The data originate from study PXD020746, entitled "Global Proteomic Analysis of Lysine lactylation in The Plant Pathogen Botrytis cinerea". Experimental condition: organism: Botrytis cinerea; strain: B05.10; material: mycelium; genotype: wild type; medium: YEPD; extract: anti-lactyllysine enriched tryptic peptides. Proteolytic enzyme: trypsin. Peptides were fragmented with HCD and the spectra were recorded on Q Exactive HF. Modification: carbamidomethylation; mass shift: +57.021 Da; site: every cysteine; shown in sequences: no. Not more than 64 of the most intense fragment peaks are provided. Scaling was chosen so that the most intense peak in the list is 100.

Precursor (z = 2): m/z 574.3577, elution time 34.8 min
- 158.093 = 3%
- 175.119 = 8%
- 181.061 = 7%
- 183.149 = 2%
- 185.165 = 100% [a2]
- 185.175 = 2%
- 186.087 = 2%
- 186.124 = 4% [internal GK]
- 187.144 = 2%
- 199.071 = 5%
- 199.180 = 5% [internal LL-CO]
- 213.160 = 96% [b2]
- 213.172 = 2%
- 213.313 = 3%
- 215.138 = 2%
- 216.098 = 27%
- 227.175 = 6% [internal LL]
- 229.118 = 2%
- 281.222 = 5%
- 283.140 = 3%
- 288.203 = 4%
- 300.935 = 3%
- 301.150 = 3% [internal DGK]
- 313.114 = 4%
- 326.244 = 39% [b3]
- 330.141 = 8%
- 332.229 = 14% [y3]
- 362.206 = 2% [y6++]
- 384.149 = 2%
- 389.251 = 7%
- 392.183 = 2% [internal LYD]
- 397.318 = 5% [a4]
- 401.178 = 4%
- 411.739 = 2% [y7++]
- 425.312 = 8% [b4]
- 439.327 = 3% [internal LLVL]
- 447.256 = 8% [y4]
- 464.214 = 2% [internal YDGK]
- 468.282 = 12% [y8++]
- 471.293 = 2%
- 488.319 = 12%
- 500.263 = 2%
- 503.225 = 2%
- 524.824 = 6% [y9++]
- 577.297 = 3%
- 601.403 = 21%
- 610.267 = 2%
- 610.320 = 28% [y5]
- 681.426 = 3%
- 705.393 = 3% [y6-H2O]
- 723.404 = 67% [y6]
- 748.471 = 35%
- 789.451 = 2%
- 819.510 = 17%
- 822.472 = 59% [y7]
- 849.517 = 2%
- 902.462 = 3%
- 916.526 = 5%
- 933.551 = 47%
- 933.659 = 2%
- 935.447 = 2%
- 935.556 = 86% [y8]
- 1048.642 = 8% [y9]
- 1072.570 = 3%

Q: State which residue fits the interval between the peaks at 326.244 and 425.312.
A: A gap of 99.068 fits valine (V), residue mass 99.068.

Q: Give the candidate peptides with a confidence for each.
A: VLLVLYDGKK
Reliability: near certain

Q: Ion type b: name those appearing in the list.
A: b2, b3 and b4.